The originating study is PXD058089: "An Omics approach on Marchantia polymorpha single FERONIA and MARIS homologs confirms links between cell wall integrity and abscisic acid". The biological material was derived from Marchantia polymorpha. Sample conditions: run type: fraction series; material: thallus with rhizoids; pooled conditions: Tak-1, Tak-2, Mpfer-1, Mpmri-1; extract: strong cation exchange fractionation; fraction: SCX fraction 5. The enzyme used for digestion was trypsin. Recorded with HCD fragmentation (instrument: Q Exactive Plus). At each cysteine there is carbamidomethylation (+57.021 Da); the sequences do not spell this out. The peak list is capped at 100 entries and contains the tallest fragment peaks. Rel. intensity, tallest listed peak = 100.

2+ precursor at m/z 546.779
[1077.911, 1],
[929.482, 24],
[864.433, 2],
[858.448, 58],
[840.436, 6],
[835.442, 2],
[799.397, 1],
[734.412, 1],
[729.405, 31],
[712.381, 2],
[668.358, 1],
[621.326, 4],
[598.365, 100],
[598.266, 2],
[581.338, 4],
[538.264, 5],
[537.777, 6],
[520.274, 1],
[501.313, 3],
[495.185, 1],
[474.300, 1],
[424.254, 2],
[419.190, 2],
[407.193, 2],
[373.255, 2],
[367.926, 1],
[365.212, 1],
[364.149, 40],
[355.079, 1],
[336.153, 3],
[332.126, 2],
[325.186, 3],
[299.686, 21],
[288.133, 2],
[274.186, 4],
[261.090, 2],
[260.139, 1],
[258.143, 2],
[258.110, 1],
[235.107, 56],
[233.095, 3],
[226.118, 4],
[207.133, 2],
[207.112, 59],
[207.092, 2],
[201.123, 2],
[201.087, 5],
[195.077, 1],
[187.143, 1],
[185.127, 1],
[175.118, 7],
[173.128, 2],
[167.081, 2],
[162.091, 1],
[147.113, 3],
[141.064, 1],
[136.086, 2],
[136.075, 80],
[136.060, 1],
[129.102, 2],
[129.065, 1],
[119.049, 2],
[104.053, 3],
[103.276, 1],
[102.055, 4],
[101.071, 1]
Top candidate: YAEMPQVVR (0.99)
Modifications: none | Chemical formula: C48H77N13O14S | Share of listed intensity explained: 90% | From protein: Aldehyde dehydrogenase domain-containing protein (AXG93_3825s1230, A0A176W9A7) | Location: 172-180 | Protein's organism: Marchantia polymorpha | Measured neutral mass: 1091.543 Da
Labelled peaks: 101.071 Q immonium, 102.055 E immonium, 104.053 M immonium, 136.075 Y immonium, 175.118 y1, 201.087 AE internal, 207.112 a2, 226.118 PQ internal, 233.095 EM-CO internal, 235.107 b2, 261.090 EM internal, 274.186 y2, 299.686 y5++, 325.186 PQV internal, 332.126 AEM internal, 336.153 a3, 364.149 b3, 373.255 y3, 424.254 PQVV internal, 495.185 b4, 501.313 y4, 537.777 parent-H2O++, 538.264 parent-NH3++, 581.338 y5-NH3, 598.365 y5, 712.381 y6-NH3, 729.405 y6, 840.436 y7-H2O, 858.448 y7, 929.482 y8